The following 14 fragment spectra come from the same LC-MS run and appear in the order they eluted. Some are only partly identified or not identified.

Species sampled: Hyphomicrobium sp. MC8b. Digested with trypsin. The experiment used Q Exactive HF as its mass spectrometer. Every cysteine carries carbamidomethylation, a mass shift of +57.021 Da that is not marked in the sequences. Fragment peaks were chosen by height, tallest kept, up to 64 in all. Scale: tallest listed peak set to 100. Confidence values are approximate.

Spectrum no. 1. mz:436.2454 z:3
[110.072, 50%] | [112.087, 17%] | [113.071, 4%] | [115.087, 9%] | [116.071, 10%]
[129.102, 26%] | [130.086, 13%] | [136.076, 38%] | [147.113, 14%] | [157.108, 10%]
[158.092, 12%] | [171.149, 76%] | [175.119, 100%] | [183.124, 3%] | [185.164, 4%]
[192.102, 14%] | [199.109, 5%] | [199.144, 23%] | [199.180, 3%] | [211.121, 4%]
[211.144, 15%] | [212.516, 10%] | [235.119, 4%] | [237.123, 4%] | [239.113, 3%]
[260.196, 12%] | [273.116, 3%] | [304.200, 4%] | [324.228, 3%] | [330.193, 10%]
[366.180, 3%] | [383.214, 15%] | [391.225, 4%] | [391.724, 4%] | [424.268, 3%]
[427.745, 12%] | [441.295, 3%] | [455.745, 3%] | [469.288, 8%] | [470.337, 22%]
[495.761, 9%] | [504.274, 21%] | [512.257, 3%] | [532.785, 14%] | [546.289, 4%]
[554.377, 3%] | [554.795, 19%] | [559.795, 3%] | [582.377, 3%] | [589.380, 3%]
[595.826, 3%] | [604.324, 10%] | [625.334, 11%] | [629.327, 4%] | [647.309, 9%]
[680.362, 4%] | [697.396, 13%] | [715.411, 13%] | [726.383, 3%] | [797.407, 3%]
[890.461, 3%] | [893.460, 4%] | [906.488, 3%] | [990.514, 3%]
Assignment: none found
Measured neutral mass: 1305.714 Da

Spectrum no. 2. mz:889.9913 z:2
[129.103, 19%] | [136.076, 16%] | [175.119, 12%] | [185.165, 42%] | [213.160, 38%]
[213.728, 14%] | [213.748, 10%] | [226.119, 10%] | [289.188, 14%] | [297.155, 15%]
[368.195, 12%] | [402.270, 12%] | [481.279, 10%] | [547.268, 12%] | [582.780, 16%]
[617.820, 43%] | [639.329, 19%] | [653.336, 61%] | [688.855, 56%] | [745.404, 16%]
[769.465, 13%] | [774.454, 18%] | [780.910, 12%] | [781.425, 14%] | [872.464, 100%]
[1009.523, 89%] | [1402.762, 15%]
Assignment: VIYPGRADHPQAALAAK at M+1 (99%)
Monoisotopic mass: 1776.9635 Da
Bonds covered: 9 of 16
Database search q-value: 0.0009
Measured neutral mass: 1777.968 Da (M+1 peak)
Residues whose order the peaks leave open: V1-I2, P4-D8, P10-Q11, A16-K17
Labelled peaks:
m/z 289.188: y3
m/z 402.270: y4
m/z 769.465: y8
m/z 1402.762: y14
m/z 213.160: b2
m/z 872.464: b8
m/z 1009.523: b9
m/z 617.820: b11++
m/z 653.336: b12++
m/z 688.855: b13++
m/z 745.404: b14++
m/z 780.910: b15++
m/z 129.103: y1-H2O
m/z 185.165: a2
m/z 226.119: internal PQ
m/z 297.155: internal PQA
m/z 368.195: internal PQAA
m/z 481.279: internal PQAAL
m/z 136.076: imm(Y)

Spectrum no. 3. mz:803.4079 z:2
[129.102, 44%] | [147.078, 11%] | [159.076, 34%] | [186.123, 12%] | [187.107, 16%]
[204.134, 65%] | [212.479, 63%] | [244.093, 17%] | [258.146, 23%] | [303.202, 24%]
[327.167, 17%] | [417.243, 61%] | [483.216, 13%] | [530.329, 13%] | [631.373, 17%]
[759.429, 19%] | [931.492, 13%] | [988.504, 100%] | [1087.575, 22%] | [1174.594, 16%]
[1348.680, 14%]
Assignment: TGVSSSIGGN[+0.9840]GATVNVGK (70%)
Measured neutral mass: 1604.801 Da
Labelled peaks:
m/z 204.134: y2
m/z 303.202: y3
m/z 417.243: y4
m/z 1087.575: y12
m/z 1174.594: y13
m/z 1348.680: y15
m/z 159.076: b2
m/z 258.146: b3
m/z 129.102: y1-H2O
m/z 186.123: y2-H2O
m/z 187.107: y2-NH3
m/z 327.167: b4-H2O
m/z 244.093: internal N[+0.9840]GA

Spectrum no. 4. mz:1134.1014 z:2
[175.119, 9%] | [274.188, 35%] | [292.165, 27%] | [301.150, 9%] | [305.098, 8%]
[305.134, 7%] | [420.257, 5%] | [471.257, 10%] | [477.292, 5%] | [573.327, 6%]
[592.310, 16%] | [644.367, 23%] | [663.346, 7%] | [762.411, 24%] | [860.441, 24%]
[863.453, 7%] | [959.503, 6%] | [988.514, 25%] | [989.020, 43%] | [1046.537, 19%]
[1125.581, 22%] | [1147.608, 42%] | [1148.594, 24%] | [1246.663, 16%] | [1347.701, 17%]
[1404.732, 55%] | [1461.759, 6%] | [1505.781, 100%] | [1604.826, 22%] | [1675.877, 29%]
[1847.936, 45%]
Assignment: unidentified
Measured neutral mass: 2266.188 Da

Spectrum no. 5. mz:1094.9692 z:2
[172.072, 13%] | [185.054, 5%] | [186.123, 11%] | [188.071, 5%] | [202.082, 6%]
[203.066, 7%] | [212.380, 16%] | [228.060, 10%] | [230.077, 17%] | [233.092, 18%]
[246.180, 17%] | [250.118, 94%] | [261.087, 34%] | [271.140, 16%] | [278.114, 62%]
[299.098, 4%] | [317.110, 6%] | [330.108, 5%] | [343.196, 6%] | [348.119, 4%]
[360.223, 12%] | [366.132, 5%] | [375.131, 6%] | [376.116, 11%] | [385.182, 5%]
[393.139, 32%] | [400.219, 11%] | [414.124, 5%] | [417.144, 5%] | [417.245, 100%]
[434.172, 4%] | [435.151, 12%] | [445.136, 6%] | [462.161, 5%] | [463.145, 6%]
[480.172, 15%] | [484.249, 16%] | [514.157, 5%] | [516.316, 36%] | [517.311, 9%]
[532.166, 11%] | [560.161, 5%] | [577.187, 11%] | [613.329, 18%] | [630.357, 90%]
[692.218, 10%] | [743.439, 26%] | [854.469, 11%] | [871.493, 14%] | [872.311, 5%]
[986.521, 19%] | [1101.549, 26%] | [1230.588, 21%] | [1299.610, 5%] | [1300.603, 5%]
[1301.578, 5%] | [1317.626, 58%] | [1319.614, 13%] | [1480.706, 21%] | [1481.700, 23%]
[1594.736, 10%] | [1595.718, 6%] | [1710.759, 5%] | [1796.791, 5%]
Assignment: NYDSN[+0.9840]NYSEDDQINVGNVK (55%); NYDSNN[+0.9840]YSEDDQINVGNVK (45%)
Measured neutral mass: 2187.924 Da
Labelled peaks for the leading candidate:
m/z 246.180: y2
m/z 360.223: y3
m/z 417.245: y4
m/z 516.316: y5
m/z 630.357: y6
m/z 743.439: y7
m/z 871.493: y8
m/z 986.521: y9
m/z 1101.549: y10
m/z 1230.588: y11
m/z 1317.626: y12
m/z 1480.706: y13
m/z 1594.736: y14
m/z 1796.791: y16
m/z 278.114: b2
m/z 393.139: b3
m/z 480.172: b4
m/z 872.311: b7
m/z 343.196: y3-NH3
m/z 400.219: y4-NH3
m/z 613.329: y6-NH3
m/z 854.469: y8-NH3
m/z 1299.610: y12-H2O
m/z 1300.603: y12-NH3
m/z 261.087: b2-NH3
m/z 375.131: b3-H2O
m/z 376.116: b3-NH3
m/z 462.161: b4-H2O
m/z 463.145: b4-NH3
m/z 577.187: b5-H2O
m/z 692.218: b6-NH3
m/z 250.118: a2
m/z 172.072: internal GN
m/z 185.054: internal DS-H2O
m/z 202.082: internal N[+0.9840]N-CO
m/z 203.066: internal DS
m/z 230.077: internal N[+0.9840]N
m/z 271.140: internal NVG
m/z 299.098: internal SN[+0.9840]N-H2O
m/z 317.110: internal SN[+0.9840]N
m/z 348.119: internal YDS-H2O
m/z 366.132: internal YDS
m/z 385.182: internal NVGN
m/z 1481.700: y13 iso1

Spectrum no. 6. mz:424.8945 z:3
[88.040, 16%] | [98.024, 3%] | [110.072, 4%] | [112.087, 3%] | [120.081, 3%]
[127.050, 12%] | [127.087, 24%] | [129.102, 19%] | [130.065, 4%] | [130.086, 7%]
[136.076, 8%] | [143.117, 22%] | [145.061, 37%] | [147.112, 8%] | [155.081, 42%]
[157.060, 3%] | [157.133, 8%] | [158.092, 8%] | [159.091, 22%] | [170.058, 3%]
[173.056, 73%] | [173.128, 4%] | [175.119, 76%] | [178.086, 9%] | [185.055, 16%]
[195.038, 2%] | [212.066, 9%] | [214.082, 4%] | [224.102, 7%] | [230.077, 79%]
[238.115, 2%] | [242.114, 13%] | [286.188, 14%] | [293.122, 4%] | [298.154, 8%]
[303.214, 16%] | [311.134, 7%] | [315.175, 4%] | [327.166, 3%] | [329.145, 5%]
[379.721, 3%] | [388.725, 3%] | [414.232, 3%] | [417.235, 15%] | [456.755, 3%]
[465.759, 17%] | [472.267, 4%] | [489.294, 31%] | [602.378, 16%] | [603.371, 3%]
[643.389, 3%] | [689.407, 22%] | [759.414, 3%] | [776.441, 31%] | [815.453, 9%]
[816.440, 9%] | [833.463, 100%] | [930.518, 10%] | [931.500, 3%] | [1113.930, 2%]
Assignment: no peptide assigned
Measured neutral mass: 1271.662 Da

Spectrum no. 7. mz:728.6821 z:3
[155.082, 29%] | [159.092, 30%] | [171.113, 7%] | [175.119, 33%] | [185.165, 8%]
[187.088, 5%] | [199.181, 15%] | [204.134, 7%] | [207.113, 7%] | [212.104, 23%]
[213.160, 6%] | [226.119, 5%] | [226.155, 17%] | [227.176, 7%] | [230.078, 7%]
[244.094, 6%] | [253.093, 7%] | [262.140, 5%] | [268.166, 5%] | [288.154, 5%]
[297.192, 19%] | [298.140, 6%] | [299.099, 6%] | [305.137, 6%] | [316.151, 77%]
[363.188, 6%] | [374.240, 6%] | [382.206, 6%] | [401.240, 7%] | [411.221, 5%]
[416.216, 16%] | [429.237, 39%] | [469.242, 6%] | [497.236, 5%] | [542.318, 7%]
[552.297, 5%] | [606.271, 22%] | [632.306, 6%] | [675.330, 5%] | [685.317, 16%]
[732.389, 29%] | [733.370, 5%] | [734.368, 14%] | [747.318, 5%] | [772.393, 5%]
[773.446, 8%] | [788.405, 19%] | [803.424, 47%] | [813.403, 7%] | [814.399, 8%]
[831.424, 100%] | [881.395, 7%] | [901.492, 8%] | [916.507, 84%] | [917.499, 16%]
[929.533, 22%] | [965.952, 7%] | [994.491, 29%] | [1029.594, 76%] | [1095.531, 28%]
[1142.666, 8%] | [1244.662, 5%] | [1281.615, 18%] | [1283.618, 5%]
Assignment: VGPGLNDSYWTYPKNT[+27.9949]TDK (80%); VGPGLNDSYWTYPKNTT[+27.9949]DK (5%)
Measured neutral mass: 2183.024 Da
Labelled peaks for the leading candidate:
m/z 262.140: y2
m/z 363.188: y3
m/z 606.271: y5
m/z 734.368: y6
m/z 831.424: y7
m/z 416.216: y7++
m/z 994.491: y8
m/z 1095.531: y9
m/z 1281.615: y10
m/z 965.952: y16++
m/z 813.403: y7-H2O
m/z 814.399: y7-NH3
m/z 632.306: y10-H2O++
m/z 226.155: a3
m/z 212.104: internal GPG
m/z 268.166: internal PGL
m/z 469.242: internal PKNT[+27.9949]
m/z 497.236: internal PGLND
m/z 685.317: internal PKNT[+27.9949]TD
m/z 159.092: imm(W)

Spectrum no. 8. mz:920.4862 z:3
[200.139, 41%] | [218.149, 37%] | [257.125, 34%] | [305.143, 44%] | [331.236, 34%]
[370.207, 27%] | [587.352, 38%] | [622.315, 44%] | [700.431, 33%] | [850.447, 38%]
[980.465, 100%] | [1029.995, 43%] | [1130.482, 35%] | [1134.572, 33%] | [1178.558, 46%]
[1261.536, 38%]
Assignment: AKGDLHIDFHHTAEDTGIVIGQAIAK at M+2 (90%)
Monoisotopic mass: 2756.4246 Da
Bonds covered: 7 of 25
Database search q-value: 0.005
Measured neutral mass: 2758.437 Da (M+2 peak)
Residues whose order the peaks leave open: A1-K2, G3-D8, F9-H10, H11-V19, G21-A23, A25-K26
Labelled peaks:
m/z 218.149: y2
m/z 331.236: y3
m/z 587.352: y6
m/z 700.431: y7
m/z 200.139: b2
m/z 850.447: b8
m/z 1134.572: b10
m/z 980.465: b9-NH3
m/z 257.125: internal GQA
m/z 370.207: internal IGQA

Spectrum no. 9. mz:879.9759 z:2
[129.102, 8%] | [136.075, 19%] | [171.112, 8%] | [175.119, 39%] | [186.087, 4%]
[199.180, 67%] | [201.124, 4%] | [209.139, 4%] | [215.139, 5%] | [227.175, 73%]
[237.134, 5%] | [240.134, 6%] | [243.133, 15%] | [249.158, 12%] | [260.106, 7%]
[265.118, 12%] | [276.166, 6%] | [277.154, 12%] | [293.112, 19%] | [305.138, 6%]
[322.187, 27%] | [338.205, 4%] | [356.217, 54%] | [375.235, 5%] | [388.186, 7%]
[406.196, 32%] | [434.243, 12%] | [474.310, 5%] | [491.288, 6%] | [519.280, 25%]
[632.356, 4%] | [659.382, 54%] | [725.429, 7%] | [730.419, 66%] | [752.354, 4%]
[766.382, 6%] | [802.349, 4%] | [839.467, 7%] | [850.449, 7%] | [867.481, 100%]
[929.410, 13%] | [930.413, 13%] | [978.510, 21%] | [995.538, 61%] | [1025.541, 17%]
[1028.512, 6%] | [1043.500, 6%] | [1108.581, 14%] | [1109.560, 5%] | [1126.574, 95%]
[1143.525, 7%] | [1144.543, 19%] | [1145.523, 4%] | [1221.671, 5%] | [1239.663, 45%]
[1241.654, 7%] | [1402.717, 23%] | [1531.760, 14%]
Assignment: LLEYLMQHAGQVVTR at M+1 (99%)
Monoisotopic mass: 1756.9294 Da
Bonds covered: 12 of 14
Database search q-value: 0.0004
Measured neutral mass: 1757.937 Da (M+1 peak)
Residues whose order the peaks leave open: G10-Q11
Labelled peaks:
m/z 175.119: y1
m/z 276.166: y2
m/z 375.235: y3
m/z 474.310: y4
m/z 659.382: y6
m/z 730.419: y7
m/z 867.481: y8
m/z 434.243: y8++
m/z 995.538: y9
m/z 1126.574: y10
m/z 1239.663: y11
m/z 1402.717: y12
m/z 1531.760: y13
m/z 766.382: y13++
m/z 227.175: b2
m/z 356.217: b3
m/z 519.280: b4
m/z 632.356: b5
m/z 1028.512: b8
m/z 850.449: y8-NH3
m/z 978.510: y9-NH3
m/z 1108.581: y10-H2O
m/z 1109.560: y10-NH3
m/z 338.205: b3-H2O
m/z 199.180: a2
m/z 491.288: a4
m/z 186.087: internal GQ
m/z 201.124: internal VT
m/z 215.139: internal LE-CO
m/z 243.133: internal LE
m/z 249.158: internal YL-CO
m/z 260.106: internal MQ
m/z 265.118: internal EY-CO
m/z 277.154: internal YL
m/z 293.112: internal EY
m/z 388.186: internal LEY-H2O
m/z 406.196: internal LEY
m/z 136.075: imm(Y)

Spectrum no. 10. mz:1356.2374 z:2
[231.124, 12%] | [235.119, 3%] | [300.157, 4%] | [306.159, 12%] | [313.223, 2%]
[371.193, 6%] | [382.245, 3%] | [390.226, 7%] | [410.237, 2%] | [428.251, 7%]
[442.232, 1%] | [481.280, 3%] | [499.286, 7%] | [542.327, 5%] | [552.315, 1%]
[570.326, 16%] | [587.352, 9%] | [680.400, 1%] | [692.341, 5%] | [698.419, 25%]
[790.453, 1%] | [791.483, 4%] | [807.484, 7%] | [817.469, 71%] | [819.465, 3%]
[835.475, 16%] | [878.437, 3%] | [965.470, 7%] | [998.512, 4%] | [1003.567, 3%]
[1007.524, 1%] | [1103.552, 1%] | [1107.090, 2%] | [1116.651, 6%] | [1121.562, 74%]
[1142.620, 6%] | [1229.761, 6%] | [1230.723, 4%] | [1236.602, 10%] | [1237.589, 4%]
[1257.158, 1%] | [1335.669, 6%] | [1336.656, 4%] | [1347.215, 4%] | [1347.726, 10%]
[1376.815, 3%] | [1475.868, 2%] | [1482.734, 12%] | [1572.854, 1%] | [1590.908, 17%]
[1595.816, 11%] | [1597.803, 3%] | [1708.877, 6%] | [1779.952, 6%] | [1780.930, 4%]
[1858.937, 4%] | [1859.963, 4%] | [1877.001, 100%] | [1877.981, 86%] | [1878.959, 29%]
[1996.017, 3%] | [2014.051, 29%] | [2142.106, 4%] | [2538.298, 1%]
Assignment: not identified
Measured neutral mass: 2710.460 Da

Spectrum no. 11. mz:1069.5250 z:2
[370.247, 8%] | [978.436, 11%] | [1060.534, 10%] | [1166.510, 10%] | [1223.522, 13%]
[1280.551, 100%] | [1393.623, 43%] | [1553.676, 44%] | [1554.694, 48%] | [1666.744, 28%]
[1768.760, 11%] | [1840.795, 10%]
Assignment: KGLATLCIGGGMGVAMCVARD at M+1 (90%)
Monoisotopic mass: 2136.0312 Da
Bonds covered: 8 of 20
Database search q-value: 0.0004
Measured neutral mass: 2137.035 Da (M+1 peak)
Residues whose order the peaks leave open: K1-A4, G11-M12, G13-D21
Labelled peaks:
m/z 978.436: y9
m/z 1166.510: y11
m/z 1223.522: y12
m/z 1280.551: y13
m/z 1393.623: y14
m/z 1553.676: y15
m/z 1666.744: y16
m/z 370.247: b4

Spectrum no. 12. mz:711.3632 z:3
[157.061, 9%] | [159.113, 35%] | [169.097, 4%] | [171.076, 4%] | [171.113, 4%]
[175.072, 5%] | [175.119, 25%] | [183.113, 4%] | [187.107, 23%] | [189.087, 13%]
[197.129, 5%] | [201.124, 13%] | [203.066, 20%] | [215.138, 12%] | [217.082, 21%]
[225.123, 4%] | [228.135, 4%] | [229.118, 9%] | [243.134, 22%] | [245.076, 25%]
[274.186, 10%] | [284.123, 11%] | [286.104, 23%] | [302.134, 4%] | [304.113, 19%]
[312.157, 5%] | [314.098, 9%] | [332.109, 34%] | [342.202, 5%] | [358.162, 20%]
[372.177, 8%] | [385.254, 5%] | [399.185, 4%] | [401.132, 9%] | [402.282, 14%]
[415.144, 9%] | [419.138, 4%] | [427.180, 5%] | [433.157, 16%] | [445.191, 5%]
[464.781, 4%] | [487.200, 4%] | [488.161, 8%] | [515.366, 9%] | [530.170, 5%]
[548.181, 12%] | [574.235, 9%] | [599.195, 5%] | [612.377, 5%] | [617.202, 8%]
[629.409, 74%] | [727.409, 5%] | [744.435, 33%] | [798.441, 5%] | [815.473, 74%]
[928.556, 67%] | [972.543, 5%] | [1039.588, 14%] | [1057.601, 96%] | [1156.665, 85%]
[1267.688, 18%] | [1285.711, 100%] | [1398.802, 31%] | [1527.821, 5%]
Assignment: unidentified
Measured neutral mass: 2131.068 Da

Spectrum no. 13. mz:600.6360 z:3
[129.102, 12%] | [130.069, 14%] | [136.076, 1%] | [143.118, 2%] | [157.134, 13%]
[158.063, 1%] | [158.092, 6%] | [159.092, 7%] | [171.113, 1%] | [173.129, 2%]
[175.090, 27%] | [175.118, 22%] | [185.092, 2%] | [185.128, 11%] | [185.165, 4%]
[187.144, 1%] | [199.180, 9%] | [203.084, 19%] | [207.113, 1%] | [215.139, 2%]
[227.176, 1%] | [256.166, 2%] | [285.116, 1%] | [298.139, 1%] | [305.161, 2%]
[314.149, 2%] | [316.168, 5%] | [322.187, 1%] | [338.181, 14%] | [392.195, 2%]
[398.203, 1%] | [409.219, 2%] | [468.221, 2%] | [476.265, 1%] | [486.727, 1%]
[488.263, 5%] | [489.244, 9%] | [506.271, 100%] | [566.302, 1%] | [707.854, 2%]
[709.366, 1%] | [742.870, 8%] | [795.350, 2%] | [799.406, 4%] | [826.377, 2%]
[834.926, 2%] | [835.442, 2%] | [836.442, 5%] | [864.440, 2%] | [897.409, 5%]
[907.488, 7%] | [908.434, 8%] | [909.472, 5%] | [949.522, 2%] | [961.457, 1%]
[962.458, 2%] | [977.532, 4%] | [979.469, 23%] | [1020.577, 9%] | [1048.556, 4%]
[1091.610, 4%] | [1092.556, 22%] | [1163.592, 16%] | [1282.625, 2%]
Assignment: MAIALNTLSLEDPSFR + a sodium ion in place of a proton (+21.982 Da) (site open) (90%)
Measured neutral mass: 1798.886 Da
Labelled peaks:
m/z 175.118: y1
m/z 322.187: y2
m/z 409.219: y3
m/z 506.271: y4
m/z 486.727: y8++
m/z 742.870: y13++
m/z 799.406: y14++
m/z 834.926: y15++
m/z 203.084: b2
m/z 316.168: b3
m/z 158.092: y1-NH3
m/z 305.161: y2-NH3
m/z 392.195: y3-NH3
m/z 488.263: y4-H2O
m/z 489.244: y4-NH3
m/z 175.090: a2
m/z 157.134: internal AI-CO
m/z 185.092: internal PS
m/z 185.128: internal AI
m/z 187.144: internal TL-CO
m/z 215.139: internal TL
m/z 256.166: internal AIA

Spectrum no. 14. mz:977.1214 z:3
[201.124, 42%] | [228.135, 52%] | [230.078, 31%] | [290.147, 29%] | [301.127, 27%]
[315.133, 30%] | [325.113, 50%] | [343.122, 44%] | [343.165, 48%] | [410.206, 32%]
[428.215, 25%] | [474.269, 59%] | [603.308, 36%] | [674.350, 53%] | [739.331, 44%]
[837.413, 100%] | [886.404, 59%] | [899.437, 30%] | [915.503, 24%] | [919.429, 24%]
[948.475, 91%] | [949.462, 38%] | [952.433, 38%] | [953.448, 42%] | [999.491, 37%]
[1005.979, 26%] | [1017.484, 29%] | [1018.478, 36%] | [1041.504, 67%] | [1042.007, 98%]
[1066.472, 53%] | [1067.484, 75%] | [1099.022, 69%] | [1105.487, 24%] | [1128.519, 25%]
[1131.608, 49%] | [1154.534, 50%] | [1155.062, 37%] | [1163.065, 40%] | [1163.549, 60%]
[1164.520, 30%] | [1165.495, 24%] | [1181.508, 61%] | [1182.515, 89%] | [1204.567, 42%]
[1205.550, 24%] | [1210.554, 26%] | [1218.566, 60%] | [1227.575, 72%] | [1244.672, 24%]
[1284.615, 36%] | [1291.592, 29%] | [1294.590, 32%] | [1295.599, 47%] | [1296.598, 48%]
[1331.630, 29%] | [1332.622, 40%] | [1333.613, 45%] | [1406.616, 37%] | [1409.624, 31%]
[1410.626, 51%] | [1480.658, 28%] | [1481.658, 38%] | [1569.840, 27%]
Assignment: ESGSIEQDADVVM[+15.9949]FVFREEYYIER at M+2 (90%)
Monoisotopic mass: 2926.3331 Da
Bonds covered: 6 of 23
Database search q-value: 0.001
Measured neutral mass: 2928.342 Da (M+2 peak)
Residues whose order the peaks leave open: E1-I5, V11-R24
Labelled peaks:
m/z 948.475: y14++
m/z 1005.979: y15++
m/z 1041.504: y16++
m/z 1099.022: y17++
m/z 1163.065: y18++
m/z 1227.575: y19++
m/z 1154.534: y18-NH3++
m/z 1218.566: y19-H2O++
m/z 343.122: b4-H2O
m/z 1042.007: y16++ iso1